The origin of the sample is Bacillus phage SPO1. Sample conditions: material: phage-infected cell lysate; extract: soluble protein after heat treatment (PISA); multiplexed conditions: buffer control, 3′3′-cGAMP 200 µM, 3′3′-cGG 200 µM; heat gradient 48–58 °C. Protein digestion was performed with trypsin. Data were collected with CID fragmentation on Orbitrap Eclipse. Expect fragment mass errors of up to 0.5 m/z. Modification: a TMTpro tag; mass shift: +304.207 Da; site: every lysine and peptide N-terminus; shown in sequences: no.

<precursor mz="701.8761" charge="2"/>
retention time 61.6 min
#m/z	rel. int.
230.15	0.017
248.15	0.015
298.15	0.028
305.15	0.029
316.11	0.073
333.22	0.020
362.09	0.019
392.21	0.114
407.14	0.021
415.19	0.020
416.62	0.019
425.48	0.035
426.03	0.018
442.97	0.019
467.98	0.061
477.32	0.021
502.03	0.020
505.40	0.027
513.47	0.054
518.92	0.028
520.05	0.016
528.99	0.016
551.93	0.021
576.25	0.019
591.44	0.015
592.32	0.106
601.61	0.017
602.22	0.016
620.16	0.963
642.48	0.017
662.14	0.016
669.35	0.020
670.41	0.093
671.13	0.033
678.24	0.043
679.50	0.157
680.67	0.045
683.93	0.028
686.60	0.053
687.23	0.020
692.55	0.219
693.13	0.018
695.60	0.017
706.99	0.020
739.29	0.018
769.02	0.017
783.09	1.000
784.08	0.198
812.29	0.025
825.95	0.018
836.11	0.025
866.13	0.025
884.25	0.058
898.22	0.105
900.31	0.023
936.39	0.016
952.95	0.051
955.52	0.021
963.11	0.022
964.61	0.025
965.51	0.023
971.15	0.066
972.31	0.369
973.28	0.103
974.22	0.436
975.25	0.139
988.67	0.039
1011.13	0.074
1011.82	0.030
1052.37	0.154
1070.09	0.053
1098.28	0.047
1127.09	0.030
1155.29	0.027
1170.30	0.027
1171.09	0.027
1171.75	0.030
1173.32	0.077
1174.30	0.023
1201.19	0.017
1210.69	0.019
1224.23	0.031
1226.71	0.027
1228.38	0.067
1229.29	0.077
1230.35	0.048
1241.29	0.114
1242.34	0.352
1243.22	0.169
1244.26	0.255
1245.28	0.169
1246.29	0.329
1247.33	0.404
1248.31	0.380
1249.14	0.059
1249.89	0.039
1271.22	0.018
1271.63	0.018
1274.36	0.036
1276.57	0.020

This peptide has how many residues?
The peptide is 10 residues long.

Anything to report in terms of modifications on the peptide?
No, none to report.

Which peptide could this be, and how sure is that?
SIDYTSVGTR
P(correct): 0.99

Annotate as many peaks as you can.
783.09: y7, 898.22: y8, 884.25: b5, 1228.38: b9, 866.13: b5-H2O, 1052.37: b7-H2O, 592.32: a3, 392.21: b1 or y7 2+, 620.16: y6 or b3, 692.55: precursor-H2O 2+, 784.08: y7 M+1